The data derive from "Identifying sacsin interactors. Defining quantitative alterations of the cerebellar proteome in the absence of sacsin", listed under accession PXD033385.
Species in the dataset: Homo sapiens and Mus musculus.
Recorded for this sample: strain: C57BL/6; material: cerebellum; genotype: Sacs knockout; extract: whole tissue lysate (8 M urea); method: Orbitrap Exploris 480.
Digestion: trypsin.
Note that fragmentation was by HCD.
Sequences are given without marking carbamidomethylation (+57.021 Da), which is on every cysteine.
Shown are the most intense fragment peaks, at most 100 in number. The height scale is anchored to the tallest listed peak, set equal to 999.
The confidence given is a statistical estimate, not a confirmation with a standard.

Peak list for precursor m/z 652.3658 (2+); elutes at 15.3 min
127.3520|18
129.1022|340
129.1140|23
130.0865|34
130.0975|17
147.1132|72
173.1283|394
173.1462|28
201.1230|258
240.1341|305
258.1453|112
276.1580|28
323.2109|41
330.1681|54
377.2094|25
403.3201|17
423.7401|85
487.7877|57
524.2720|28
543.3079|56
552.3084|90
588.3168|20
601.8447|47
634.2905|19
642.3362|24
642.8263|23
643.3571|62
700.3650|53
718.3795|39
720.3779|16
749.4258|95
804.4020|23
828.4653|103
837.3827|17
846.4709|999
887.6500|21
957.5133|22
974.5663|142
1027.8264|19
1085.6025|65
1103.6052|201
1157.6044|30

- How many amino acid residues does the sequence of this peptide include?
  Length: 11 residues.

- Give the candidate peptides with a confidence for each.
  TVEKPPKFTEK
Probability: 0.99

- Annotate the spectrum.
  - y1-H2O, 129.1022
- y1-NH3, 130.0865
- y1, 147.1132
- a2, 173.1283
- b2, 201.1230
- y2-H2O, 258.1453
- y2, 276.1580
- internal KPP, 323.2109
- b3, 330.1681
- y3, 377.2094
- y7 2+, 423.7401
- y8 2+, 487.7877
- y4, 524.2720
- y9-H2O 2+, 543.3079
- y9 2+, 552.3084
- y10 2+, 601.8447
- p-H2O 2+, 643.3571
- internal PPKFTE, 700.3650
- y6, 749.4258
- y7-H2O, 828.4653
- y7, 846.4709
- y8, 974.5663
- y9-H2O, 1085.6025
- y9, 1103.6052
- b10, 1157.6044

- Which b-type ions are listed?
  b2, b3 and b10.

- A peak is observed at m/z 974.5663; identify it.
  The ion y8 accounts for m/z 974.5663: the last 8 residues (KPPKFTEK), charge 1+.

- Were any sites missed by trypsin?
  The sequence shows 1: after K7.